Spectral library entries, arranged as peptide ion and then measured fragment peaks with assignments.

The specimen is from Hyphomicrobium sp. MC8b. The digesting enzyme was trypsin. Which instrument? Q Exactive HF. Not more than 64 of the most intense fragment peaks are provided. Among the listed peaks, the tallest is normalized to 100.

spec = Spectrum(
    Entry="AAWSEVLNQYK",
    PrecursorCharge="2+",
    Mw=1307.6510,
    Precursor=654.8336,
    mz=[101.071,102.055,110.072,115.087,120.081,129.102,130.065,130.086,132.080,136.075,143.081,147.113,159.092,169.077,170.060,175.119,187.087,197.128,199.072,201.124,212.342,213.160,215.140,217.082,226.081,228.134,229.096,230.129,243.109,246.123,256.109,257.091,258.123,270.108,274.120,310.177,316.150,323.135,327.205,329.161,356.193,358.141,385.148,386.139,398.178,406.170,416.198,420.223,421.207,438.234,484.326,485.202,518.227,535.251,552.278,585.371,665.362,764.429,872.454,875.458,893.472,963.480,969.496,980.503],
    h=[3,1,4,9,9,11,23,4,6,7,9,7,100,1,8,4,10,1,1,2,5,1,2,5,1,3,2,2,7,2,1,3,3,2,3,9,5,1,1,4,5,1,2,1,1,2,1,5,8,5,2,1,1,6,14,1,12,10,2,2,8,1,4,13],
    annotation=["Imm-Q","Imm-E","","a2","","y1-H2O","","y1-NH3","","Imm-Y","b2","y1","Imm-W","","","","","","SE-H2O internal","","","VL internal","","SE internal","","LN internal","","AW-CO internal","NQ internal","WS-CO internal","WS-H2O internal","","AW internal","","WS internal","y2","SEV internal","","VLN internal","b3","LNQ internal","","","","b4-H2O","NQY internal","","y3-H2O","y3-NH3","y3","","","","y4-NH3","y4","","y5","y6","","y7-H2O","y7","y8-NH3","","y8"]
)
Confidence in the match: very strong

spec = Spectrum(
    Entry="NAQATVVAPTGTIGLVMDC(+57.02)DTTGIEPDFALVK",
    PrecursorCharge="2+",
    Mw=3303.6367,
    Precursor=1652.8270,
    mz=[254.148,283.141,285.154,297.118,314.145,339.165,354.177,360.155,368.195,371.226,382.207,385.181,430.301,431.192,439.229,442.268,451.191,453.246,468.218,469.206,486.229,522.264,533.236,539.286,542.221,544.275,550.258,567.289,568.281,577.370,585.296,621.298,622.358,638.325,639.319,643.346,649.333,666.352,667.344,684.370,720.362,737.390,738.381,739.415,755.407,789.450,918.496,1088.591,1189.643,1290.688,1405.707,1565.745,1680.780,1811.783,1812.813,1910.857,1912.895,2080.966,2550.224,2551.158,2552.230,2621.306,2622.256,2720.427],
    h=[10,10,8,8,48,9,17,6,8,7,9,42,7,11,21,9,18,9,45,21,23,10,6,7,7,26,41,76,31,28,24,8,6,7,10,8,9,35,29,9,9,28,21,7,6,100,31,26,8,36,7,35,9,25,10,15,8,30,36,36,18,14,17,7],
    annotation=["","","","b3-NH3","b3","","","PDF internal","","ATVV internal","","b4","y4","PDFA internal","","","","","b5-H2O","b5-NH3","b5","","","","","PDFAL internal","","b6-H2O","b6-NH3","y5","b6","","","","","PDFALV internal","","b7-H2O","b7-NH3","b7","","b8-H2O","b8-NH3","","b8","y7","y8","y10","y11","y12","y13","y14","y15","y16","","y17","","y19","y24","","","y25","",""]
)
Confidence in the match: very strong

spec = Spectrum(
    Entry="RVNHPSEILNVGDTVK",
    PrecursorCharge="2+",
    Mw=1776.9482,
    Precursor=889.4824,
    mz=[129.102,130.086,147.113,212.403,214.119,246.181,274.103,347.229,355.160,370.219,401.700,410.706,453.252,462.256,467.247,479.284,490.252,507.278,509.792,515.279,519.275,523.790,572.296,580.811,616.353,618.345,621.833,630.345,658.854,673.353,707.858,716.369,732.389,744.885,749.375,753.410,757.883,766.897,807.428,820.405,845.470,871.972,880.472,880.972,905.495,933.492,958.557,1018.582,1019.572,1046.576,1132.621,1143.580,1160.613,1231.693,1259.677,1271.679,1316.691,1317.715,1414.714,1431.728,1514.767,1532.782,1603.843,1631.842],
    h=[29,23,50,20,6,29,8,38,6,9,8,34,22,20,43,27,17,65,6,7,46,38,8,100,6,21,6,40,5,5,15,37,17,5,15,8,30,8,5,46,9,5,33,50,7,32,6,29,6,46,7,15,43,46,19,28,9,7,6,64,7,6,20,6],
    annotation=["y1-H2O","y1-NH3","y1","","VN internal","y2","GDT internal","y3","","b3","","","","y4","b8++","a4","b4-NH3","b4","","b9-NH3++","y5","b9++","b10-NH3++","b10++","","y6","b11-NH3++","b11++","b12++","b6-H2O","b13-NH3++","b13++","y7","","","","b14-H2O++","b14++","b15-H2O++","b7","y8","","parent-H2O++","parent-NH3++","a8","b8","y9","a9","","b9","a10","b10-NH3","b10","a11","b11","y12","b12","","b13-NH3","b13","b14-H2O","b14","y15-H2O","b15"]
)
Confidence in the match: very strong

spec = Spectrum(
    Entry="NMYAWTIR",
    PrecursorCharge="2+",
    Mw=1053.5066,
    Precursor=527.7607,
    mz=[74.061,84.081,86.097,87.056,88.040,102.055,104.053,110.071,112.087,115.087,116.071,120.081,125.071,129.102,130.065,130.086,136.075,143.117,147.112,153.066,158.092,159.059,159.091,170.092,173.073,175.119,187.144,201.068,207.112,215.138,218.095,229.064,233.164,246.090,258.123,267.116,270.122,271.175,288.133,288.203,304.113,350.115,354.215,354.633,359.170,372.224,375.100,389.249,392.126,409.153,421.188,504.223,522.234,558.307,575.329,646.367,809.268,809.429,950.445],
    h=[2,7,31,13,20,2,25,13,3,3,2,16,8,16,17,2,38,2,2,24,4,8,29,100,2,37,10,13,3,9,51,9,3,16,4,4,3,11,4,8,2,9,3,2,3,7,7,18,4,8,3,4,2,4,24,49,3,54,8],
    annotation=["Imm-T","","Imm-L/I","a1","","","Imm-M","","Imm-R-NH3","","","","","","","","Imm-Y","","","","y1-NH3","","Imm-W","","","y1","TI-CO internal","","","TI internal","a2","b2-NH3","","b2","AW internal","","WT-H2O internal","y2-NH3","WT internal","y2","","","","","AWT internal","y3-NH3","","y3","b3-NH3","b3","YAW internal","","YAWT internal","y4-NH3","y4","y5","","y6",""]
)
Confidence in the match: very strong

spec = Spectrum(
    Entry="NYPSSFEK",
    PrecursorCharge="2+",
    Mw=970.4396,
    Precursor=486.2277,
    mz=[70.066,72.081,74.061,84.045,84.081,85.040,86.097,101.108,102.055,110.071,112.087,115.087,120.081,129.102,130.087,131.118,136.076,146.060,147.113,158.092,173.128,175.119,183.149,185.092,188.070,191.082,199.108,205.098,207.112,209.092,211.144,213.087,226.118,227.102,233.092,240.133,244.130,246.181,250.118,254.113,254.149,258.145,272.124,274.187,278.112,282.181,288.204,347.230,353.254,364.236,381.250,397.211,423.225,446.295,464.286,510.255,517.333,563.359,597.286,615.288,630.419,694.340,727.472,730.314],
    h=[50,17,8,6,94,7,78,8,6,8,6,8,7,100,21,9,80,19,34,6,7,25,18,7,7,10,6,6,5,9,15,7,19,6,24,5,13,7,59,11,5,9,6,92,6,26,6,12,6,6,12,9,5,5,13,6,8,5,14,11,5,15,14,7],
    annotation=["Imm-P","","","Imm-E-H2O","Imm-K-NH3","","","Imm-K","Imm-E","","","","Imm-F","y1-H2O","y1-NH3","","Imm-Y","","y1","","","","","","","","","","","","","","","","","","","","a2","PSS-H2O internal","","y2-H2O","PSS internal","","b2","","","","","","","","y3","","","y4","","","y5","","","y6","",""]
)
Confidence in the match: very strong

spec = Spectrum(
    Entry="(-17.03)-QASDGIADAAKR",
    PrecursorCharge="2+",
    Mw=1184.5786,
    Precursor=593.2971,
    mz=[84.081,86.097,101.072,110.071,112.087,115.087,129.102,130.087,139.050,143.118,155.081,158.092,171.113,173.128,175.119,183.077,185.055,203.067,213.188,226.157,239.096,240.134,242.077,242.115,250.788,259.103,260.088,270.108,285.009,286.187,303.215,309.156,316.180,321.120,327.166,355.070,367.126,374.249,385.134,401.235,424.146,428.259,442.159,443.156,445.288,509.230,527.244,555.243,560.314,613.340,614.329,631.352,631.471,643.288,744.430,770.410,784.420,801.456,916.482,1030.564],
    h=[6,19,2,6,2,4,21,2,2,16,3,3,4,23,43,8,3,3,6,6,2,3,3,3,2,2,43,13,8,2,6,3,4,3,14,9,4,7,13,8,8,3,28,4,52,15,4,2,34,3,3,100,3,2,9,3,3,16,3,2],
    annotation=["Imm-K-NH3","Imm-L/I","Imm-Q","","Imm-R-NH3","","","","","GI-CO internal","a2","y1-NH3","GI internal","","y1","b2","SD-H2O internal","SD internal","","","","","SDG-H2O internal","a3","","","SDG internal","b3","","y2-NH3","y2","","y6++","","","","b4-H2O","y3","b4","y8++","b5-H2O","y4-NH3","b5","","y4","","a6","b6","y5","y6-H2O","y6-NH3","y6","","","y7","","","y8","y9",""]
)
Confidence in the match: very strong